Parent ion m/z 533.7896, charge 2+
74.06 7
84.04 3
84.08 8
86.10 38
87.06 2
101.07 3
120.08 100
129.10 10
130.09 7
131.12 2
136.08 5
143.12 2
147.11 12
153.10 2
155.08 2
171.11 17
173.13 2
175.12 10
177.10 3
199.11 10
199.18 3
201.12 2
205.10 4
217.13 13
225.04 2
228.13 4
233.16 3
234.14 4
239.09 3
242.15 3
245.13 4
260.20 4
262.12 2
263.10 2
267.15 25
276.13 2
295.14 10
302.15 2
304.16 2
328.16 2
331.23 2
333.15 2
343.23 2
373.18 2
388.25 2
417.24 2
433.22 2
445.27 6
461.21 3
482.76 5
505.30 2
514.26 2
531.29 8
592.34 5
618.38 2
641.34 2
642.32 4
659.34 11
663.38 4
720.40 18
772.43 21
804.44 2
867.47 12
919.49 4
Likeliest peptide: FFLQNIER 99%
Modifications: none
Elemental formula: C50H75N13O13
Calculated monoisotopic mass: 1065.5607 Da
Error: +3.7 ppm
Protein: isoleucine--tRNA ligase (PTTT1_LOCUS22731, A0A8J9X4S7)
Location: 638-645
Taxon: Phaeodactylum tricornutum
Fragment assignments: 120.08 is imm(F), 86.10 is imm(L/I), 267.15 is a2, 772.43 is y6, 659.34 is y5, 175.12 is y1, 295.14 is b2, 531.29 is y4, 228.13 is NI internal, 642.32 is y5-17, 919.49 is y7, 84.04 is imm(E-18), 242.15 is LQ internal, 101.07 is imm(Q), 304.16 is y2, 641.34 is y5-18, 87.06 is imm(N), 514.26 is y4-17, 417.24 is y3
Likely co-fragmented peptide: TPFGAFGGALK [z=2] - 147.11 is y1, 199.11 is b2, 260.20 is y2, 331.23 is y3, 388.25 is y4, 445.27 is y5, 592.34 is y6, 663.38 is y7, 720.40 is y8, 867.47 is y9

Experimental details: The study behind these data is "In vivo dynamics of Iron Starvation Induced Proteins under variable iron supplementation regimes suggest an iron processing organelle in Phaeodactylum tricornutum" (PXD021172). Sample origin: Phaeodactylum tricornutum. Sample details: material: cells. Digestion enzyme: trypsin. Instrument = Q Exactive Plus.